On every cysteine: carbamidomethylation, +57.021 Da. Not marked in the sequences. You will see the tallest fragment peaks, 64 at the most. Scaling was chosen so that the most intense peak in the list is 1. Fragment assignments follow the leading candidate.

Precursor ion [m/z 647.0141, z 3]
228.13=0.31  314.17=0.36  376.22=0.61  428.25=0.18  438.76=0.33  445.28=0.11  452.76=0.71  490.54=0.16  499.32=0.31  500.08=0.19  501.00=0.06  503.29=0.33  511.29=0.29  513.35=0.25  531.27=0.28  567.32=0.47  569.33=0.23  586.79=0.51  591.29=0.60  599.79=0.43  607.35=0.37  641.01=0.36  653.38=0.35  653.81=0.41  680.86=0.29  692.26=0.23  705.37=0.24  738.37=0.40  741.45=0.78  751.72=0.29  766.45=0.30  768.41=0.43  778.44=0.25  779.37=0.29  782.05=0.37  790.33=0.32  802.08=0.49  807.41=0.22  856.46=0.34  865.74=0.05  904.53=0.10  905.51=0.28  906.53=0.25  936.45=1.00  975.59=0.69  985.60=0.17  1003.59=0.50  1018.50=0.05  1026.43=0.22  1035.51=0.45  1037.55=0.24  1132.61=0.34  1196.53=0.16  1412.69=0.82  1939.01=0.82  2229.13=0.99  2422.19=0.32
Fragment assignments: y3 at 376.22; b4 at 428.25; b7++ at 452.76; y10-NH3++ at 591.29; y10++ at 599.79; prec-H2O+++ at 641.01; b6 at 741.45; y7 at 807.41; b7 at 904.53; y8 at 936.45; a8 at 975.59; b8 at 1003.59; y9-NH3 at 1018.50; y9 at 1035.51; b9 at 1132.61; y11 at 1412.69; prec at 1939.01
ID: DLKAVK[hydroxyisobutyryl]YVECSALTQK, 0.40; alternatively another sequence or form, 0.60
Observed mass: 1938.020 Da

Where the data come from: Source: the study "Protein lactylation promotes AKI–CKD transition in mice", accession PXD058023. The sample originates from Mus musculus. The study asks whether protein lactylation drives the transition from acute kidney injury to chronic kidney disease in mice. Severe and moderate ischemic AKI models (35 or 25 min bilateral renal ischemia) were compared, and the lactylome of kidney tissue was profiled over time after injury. Experimental condition: material: kidney. The peptides come from proteins digested with trypsin. These spectra were measured on timsTOF Pro. Fragments with a clear isotope pattern were recalculated as singly charged ions.